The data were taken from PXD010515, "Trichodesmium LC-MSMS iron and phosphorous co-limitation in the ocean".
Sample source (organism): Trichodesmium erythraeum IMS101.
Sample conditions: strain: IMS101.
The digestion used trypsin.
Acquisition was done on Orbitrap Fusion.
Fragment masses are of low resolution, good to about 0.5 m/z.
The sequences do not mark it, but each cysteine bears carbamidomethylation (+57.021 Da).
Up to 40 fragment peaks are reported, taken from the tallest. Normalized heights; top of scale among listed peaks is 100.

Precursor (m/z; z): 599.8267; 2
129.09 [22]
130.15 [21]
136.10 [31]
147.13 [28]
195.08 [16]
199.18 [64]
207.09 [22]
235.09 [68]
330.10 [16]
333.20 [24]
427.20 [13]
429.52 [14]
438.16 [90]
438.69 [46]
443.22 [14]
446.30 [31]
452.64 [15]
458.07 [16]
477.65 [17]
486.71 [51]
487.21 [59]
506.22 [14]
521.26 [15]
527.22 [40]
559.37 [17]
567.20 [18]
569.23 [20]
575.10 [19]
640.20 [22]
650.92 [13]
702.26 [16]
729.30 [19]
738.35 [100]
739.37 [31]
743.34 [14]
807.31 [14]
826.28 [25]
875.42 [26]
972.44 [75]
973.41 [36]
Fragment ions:
147.13: y1
333.20: y3
446.30: y4
738.35: y6
875.42: y7
438.16: y7++
972.44: y8
487.21: y8++
129.09: y1-H2O
443.22: b4-H2O
199.18: a2
136.10: immonium Y
739.37: y6 M+1
973.41: y8 M+1
First choice: IIPHYEIGEK
Reliability: confident, 99%
Other possibilities: n/a
Molecular formula: C56H87N13O16; Precursor error: -0.4 ppm; Intensity explained: 52%; Bonds covered: 6 of 9; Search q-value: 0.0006; Source protein: Serine--tRNA ligase (serS, Q10YR2); Protein positions: 141-150; Protein's organism: Trichodesmium erythraeum